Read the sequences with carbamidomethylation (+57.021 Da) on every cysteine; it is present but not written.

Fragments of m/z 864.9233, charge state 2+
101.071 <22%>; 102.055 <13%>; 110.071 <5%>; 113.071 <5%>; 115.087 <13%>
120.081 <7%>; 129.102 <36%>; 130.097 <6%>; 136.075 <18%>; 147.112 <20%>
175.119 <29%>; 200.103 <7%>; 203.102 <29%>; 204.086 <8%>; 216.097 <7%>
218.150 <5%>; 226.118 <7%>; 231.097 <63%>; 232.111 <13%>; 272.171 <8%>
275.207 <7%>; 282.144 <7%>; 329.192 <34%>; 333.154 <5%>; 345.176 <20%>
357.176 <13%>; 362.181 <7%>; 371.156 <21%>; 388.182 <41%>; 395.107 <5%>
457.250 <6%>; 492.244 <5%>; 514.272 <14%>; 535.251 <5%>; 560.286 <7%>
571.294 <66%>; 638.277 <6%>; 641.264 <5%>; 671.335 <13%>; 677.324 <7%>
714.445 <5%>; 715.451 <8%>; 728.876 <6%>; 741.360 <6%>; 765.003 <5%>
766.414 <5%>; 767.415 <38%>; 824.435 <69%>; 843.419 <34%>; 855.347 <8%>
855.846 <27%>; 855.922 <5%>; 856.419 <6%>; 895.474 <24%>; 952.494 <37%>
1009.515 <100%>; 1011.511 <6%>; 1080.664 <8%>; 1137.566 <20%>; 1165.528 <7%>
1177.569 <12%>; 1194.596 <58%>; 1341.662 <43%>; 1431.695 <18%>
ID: TER[Deamidated]FGQGGAGPVGGQGPR
Chance of being right: 0.99
Lower-ranked matches: none
PTMs: citrullination on R3
Formula: C72H113N25O25
Share of listed intensity explained: 69%
Bond coverage: 15 of 17
From protein: Splicing factor, proline- and glutamine-rich (SFPQ, P23246)
Organism: Homo sapiens
Fragment annotation:
101.071 <22%> (Q immonium); 102.055 <13%> (E immonium); 110.071 <5%> (?); 113.071 <5%> (?); 115.087 <13%> (?)
120.081 <7%> (F immonium); 129.102 <36%> (?); 130.097 <6%> (?); 136.075 <18%> (?); 147.112 <20%> (?)
175.119 <29%> (y1); 200.103 <7%> (?); 203.102 <29%> (a2); 204.086 <8%> (?); 216.097 <7%> (?)
218.150 <5%> (?); 226.118 <7%> (internal-AGP); 231.097 <63%> (b2); 232.111 <13%> (?); 272.171 <8%> (y2)
275.207 <7%> (?); 282.144 <7%> (?); 329.192 <34%> (y3); 333.154 <5%> (internal-FGQ); 345.176 <20%> (?)
357.176 <13%> (?); 362.181 <7%> (internal-R[Deamidated]FG); 371.156 <21%> (b3-NH3); 388.182 <41%> (b3); 395.107 <5%> (?)
457.250 <6%> (y4); 492.244 <5%> (?); 514.272 <14%> (y5); 535.251 <5%> (b4); 560.286 <7%> (?)
571.294 <66%> (y6); 638.277 <6%> (?); 641.264 <5%> (?); 671.335 <13%> (y15++); 677.324 <7%> (?)
714.445 <5%> (?); 715.451 <8%> (?); 728.876 <6%> (?); 741.360 <6%> (y16-NH3++); 765.003 <5%> (?)
766.414 <5%> (?); 767.415 <38%> (y8); 824.435 <69%> (y9); 843.419 <34%> (?); 855.347 <8%> (?)
855.846 <27%> (?); 855.922 <5%> (precursor-H2O++); 856.419 <6%> (precursor-H2O++ iso1); 895.474 <24%> (y10); 952.494 <37%> (y11)
1009.515 <100%> (y12); 1011.511 <6%> (?); 1080.664 <8%> (?); 1137.566 <20%> (y13); 1165.528 <7%> (?)
1177.569 <12%> (y14-NH3); 1194.596 <58%> (y14); 1341.662 <43%> (y15); 1431.695 <18%> (?)

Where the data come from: The sample material stems from Homo sapiens. Sample details: method: strong cation exchange fractionation; extract: strong cation exchange peptide fraction; fraction: SCX fraction 3. Digestion: trypsin. Ion dissociation was performed by HCD.